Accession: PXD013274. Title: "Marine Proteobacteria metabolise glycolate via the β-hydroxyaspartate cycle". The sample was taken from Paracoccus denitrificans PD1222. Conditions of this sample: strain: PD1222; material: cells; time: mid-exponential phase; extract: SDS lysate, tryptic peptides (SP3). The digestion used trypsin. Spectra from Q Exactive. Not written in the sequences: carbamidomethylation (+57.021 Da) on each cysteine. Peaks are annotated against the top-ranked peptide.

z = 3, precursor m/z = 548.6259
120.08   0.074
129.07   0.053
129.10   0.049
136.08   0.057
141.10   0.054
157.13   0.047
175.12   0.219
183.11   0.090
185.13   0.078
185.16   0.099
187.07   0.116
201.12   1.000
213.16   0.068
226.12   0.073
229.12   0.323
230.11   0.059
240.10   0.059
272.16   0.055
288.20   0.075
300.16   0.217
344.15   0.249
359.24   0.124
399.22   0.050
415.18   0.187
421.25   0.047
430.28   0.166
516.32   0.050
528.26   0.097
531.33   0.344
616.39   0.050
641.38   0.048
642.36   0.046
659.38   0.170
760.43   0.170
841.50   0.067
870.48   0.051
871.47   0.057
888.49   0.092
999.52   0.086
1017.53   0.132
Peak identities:
- 175.12: y1
- 288.20: y2
- 359.24: y3
- 430.28: y4
- 531.33: y5
- 659.38: y6
- 760.43: y7
- 888.49: y8
- 1017.53: y9
- 229.12: b2
- 344.15: b3
- 415.18: b4
- 528.26: b5
- 641.38: y6-18
- 642.36: y6-17
- 870.48: y8-18
- 871.47: y8-17
- 999.52: y9-18
- 201.12: a2
- 157.13: AL-28 internal
- 185.13: AL internal
- 185.16: LV-28 internal
- 187.07: DA internal
- 213.16: LV internal
- 230.11: QT internal
- 300.16: LDA internal
- 399.22: DALV internal
Ranked matches:
1. DLDALVEQTQTAALR, probability 99%
Formula: C69H118N20O26; Error: +2.0 ppm; Intensity explained: 85%; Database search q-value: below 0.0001; From protein: Colicin import membrane protein (Pden_0808, A1B076); Taxon: Paracoccus denitrificans; Measured neutral mass: 1642.856 Da; Order not shown by the fragments: D1-L2